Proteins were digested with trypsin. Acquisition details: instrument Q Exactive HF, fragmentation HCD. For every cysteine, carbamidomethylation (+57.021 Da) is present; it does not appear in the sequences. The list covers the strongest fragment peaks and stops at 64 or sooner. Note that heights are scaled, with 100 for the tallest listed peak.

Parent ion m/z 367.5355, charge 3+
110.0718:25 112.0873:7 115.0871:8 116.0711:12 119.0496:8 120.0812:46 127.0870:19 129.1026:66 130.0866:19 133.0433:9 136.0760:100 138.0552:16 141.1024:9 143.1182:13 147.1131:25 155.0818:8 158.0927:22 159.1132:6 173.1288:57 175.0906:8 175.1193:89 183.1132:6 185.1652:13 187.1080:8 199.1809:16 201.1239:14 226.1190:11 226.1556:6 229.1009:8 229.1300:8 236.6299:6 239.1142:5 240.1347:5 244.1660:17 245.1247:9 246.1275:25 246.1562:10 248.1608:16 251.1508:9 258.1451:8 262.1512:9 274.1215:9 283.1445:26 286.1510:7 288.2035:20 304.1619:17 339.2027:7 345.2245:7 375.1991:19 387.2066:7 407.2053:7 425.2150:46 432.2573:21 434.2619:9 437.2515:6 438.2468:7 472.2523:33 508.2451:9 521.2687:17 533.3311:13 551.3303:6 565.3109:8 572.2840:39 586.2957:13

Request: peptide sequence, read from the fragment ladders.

The neutral mass is 1099.585 Da for the 3+ precursor at m/z 367.5355.

y series, read from the C-terminus, starting from water plus a proton (19.018):
y1 175.1193: +156.1015 = R
y2 304.1619: +129.0426 = E
y3 375.1991: +71.0372 = A
y4 472.2523: +97.0532 = P
y5 586.2957: +114.0434 = N
Remainder from the last y ion to MH+: 514.30 = residues not identified by this step

Here is the b series, read from the N-terminus and starting from a proton (1.007):
b2 274.1215: +273.1142 = a gap that fits C(+57.02) + L/I, or S + W (order open)
b3 387.2066: +113.0851 = L/I

The complement of y 586.2957 lies 128.10 from b 387.2066: K

That gives (273.1142 Da)LKNPAER; these steps do not settle the rest. L stands for leucine or isoleucine, which have the same mass.

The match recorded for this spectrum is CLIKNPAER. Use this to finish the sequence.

- C[+57.0215]L: calculated 273.115, observed 273.1142
Whole peptide: calculated 1099.581 Da, measured 1099.585.

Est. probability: 0.99
Interpreted peaks: 112.0873 imm(R-NH3), 133.0433 a1, 158.0927 y1-NH3, 175.1193 y1, 236.6299 y4(2+), 246.1275 a2, 274.1215 b2, 286.1510 y2-H2O, 304.1619 y2, 375.1991 y3, 387.2066 b3, 472.2523 y4, 586.2957 y5